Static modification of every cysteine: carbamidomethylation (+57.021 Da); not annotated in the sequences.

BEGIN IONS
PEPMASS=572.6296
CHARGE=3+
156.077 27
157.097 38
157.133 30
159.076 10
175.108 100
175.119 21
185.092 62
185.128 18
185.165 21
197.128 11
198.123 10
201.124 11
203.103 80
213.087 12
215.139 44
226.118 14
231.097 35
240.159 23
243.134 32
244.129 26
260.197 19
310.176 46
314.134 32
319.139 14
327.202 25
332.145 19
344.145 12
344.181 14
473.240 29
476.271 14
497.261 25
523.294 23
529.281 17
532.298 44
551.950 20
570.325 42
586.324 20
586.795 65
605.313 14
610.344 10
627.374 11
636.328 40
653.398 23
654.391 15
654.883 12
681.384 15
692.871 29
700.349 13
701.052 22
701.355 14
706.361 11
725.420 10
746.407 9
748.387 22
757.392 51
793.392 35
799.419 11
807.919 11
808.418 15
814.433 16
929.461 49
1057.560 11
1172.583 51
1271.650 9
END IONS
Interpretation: TTELVN(deam)KDLDIYYK
Confidence in the match: 99%
Modifications: deamidation on N6 | Share of listed intensity explained: 59% | From protein: DNA repair protein RAD50 (RAD50, Q92878) | Residues: 1113-1126 | Precursor neutral mass: 1714.867 Da | Order not shown by the fragments: Y13-K14
Peaks accounted for: a2 = 175.108, b2-H2O = 185.092, b2 = 203.103, int TE-H2O = 213.087, int EL-CO = 215.139, int TE = 231.097, int EL = 243.134, int N(deam)K = 244.129, y2 = 310.176, b3-H2O = 314.134, b3 = 332.145, int DLD = 344.145, int TEL = 344.181, y3 = 473.240, y8++ = 529.281, y4 = 586.324, y9++ = 586.795, y10++ = 636.328, y11++ = 692.871, y5 = 701.355, y12-H2O++ = 748.387, y12++ = 757.392, y13++ = 807.919, y13++ isotope = 808.418, y6 = 814.433, y7 = 929.461, y8 = 1057.560, y9 = 1172.583, y10 = 1271.650

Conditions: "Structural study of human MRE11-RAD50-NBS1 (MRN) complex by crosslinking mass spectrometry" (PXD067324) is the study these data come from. Taxon: Homo sapiens. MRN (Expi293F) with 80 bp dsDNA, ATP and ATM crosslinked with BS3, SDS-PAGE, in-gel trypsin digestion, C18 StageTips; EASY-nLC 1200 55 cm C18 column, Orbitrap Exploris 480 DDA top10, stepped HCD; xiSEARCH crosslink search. Cleavage enzyme: trypsin. Note that the instrument was Orbitrap Exploris 480. Where isotope peaks gave a fragment's charge, it was converted to its singly charged m/z.